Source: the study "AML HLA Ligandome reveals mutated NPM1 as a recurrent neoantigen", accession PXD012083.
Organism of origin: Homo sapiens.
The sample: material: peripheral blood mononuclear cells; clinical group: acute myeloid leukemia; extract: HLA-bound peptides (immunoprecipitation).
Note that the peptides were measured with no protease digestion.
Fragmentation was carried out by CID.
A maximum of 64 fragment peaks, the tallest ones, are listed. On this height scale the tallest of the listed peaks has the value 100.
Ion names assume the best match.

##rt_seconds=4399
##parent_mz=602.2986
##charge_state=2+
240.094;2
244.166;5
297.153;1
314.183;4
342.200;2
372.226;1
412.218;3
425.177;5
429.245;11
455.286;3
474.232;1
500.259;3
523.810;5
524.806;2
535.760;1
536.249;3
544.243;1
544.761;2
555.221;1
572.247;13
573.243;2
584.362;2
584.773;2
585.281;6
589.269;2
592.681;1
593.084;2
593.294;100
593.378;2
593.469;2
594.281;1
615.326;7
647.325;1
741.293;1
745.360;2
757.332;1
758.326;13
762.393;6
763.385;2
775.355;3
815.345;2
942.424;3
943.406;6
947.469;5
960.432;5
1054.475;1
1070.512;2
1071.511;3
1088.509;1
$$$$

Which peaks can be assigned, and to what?
244.166,y2
372.226,y3
429.245,y4
615.326,y5
762.393,y6
947.469,y8
474.232,y8^2
589.269,b5
775.355,b6
960.432,b8
1088.509,b9
544.761,b9^2
412.218,y4-NH3
745.360,y6-NH3
240.094,b2-NH3
425.177,b4-NH3
572.247,b5-NH3
757.332,b6-H2O
758.326,b6-NH3
815.345,b7-NH3
942.424,b8-H2O
943.406,b8-NH3
1070.512,b9-H2O
1071.511,b9-NH3
535.760,b9-H2O^2
536.249,b9-NH3^2
593.294,precursor-H2O^2
314.183,internal GQK
500.259,internal WGQK

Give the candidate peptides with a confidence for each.
* QQGQFWGQKP, 99%